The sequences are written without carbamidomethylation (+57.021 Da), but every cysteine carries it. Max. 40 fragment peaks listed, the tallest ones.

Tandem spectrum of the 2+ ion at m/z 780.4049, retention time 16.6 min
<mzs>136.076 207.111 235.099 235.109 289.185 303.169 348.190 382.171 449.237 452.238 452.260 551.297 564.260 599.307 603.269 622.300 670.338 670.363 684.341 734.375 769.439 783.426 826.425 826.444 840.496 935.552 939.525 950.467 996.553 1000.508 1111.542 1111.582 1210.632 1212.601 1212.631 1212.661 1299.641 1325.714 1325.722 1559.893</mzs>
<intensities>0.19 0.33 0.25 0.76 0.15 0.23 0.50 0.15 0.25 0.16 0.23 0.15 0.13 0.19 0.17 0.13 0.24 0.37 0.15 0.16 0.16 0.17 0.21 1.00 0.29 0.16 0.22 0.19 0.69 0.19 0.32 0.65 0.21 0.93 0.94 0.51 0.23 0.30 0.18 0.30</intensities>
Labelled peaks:
289.185,y(3) +AAK
599.307,y(5) +FY
670.363,y(6) +A
769.439,y(7) +V
826.444,y(8) +G
939.525,y(9) +L
996.553,y(10) +G
1111.582,y(11) +D
1212.631,y(12) +T
1325.714,y(13) +I
235.109,b(2) +YA
348.190,b(3) +I
449.237,b(4) +T
564.260,b(5) +D
734.375,b(7) +GL
603.269,b(6)-H2O
207.111,a(2)
136.076,Y immonium
Best hit: YAITDGLGVAFYAAK, probability 99%
Theoretical neutral mass: 1558.8031 Da
Precursor error: -5.1 ppm
Intensity explained: 56%
Bonds covered: 10 of 14
Source protein: Outer membrane porin (Psyr_1400, Q4ZWM1)
Organism: Pseudomonas syringae
Precursor neutral mass: 1558.795 Da

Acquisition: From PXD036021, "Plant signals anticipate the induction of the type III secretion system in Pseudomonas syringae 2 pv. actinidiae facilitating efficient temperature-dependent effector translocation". Source species: Pseudomonas syringae. Enzyme: trypsin. Source instrument: TripleTOF 5600.